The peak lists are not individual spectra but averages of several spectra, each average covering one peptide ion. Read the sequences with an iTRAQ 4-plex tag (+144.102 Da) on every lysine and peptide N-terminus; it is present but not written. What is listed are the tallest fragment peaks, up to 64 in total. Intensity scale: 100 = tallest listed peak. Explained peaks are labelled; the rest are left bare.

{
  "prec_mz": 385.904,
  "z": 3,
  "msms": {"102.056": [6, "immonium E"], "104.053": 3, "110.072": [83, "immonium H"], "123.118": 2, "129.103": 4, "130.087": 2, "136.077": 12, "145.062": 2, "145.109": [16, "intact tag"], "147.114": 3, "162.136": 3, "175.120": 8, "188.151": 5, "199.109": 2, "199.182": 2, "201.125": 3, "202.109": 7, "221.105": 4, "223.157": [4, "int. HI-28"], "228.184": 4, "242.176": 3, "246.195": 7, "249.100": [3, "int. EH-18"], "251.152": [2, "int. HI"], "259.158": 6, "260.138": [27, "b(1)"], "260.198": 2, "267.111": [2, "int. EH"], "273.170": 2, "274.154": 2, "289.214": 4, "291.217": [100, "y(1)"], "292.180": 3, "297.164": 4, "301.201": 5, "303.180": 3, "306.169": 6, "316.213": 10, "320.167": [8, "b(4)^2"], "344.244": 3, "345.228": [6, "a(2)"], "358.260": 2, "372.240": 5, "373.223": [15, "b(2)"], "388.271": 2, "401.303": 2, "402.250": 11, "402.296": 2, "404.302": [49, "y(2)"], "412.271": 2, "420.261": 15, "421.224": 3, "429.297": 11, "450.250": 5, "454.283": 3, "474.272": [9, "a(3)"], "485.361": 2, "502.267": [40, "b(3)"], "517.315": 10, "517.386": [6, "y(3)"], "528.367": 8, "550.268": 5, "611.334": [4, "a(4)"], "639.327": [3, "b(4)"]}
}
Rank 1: DLEHILK (confident, 99%)
Mods: only the fixed ones
Formula: C47[13C]6H90N12[15N]2O14
Calculated mass: 1154.6903 Da
Share of listed intensity explained: 64%
Order taken from the database: none

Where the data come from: Origin (species): Plasmodium falciparum. Fragmented by HCD.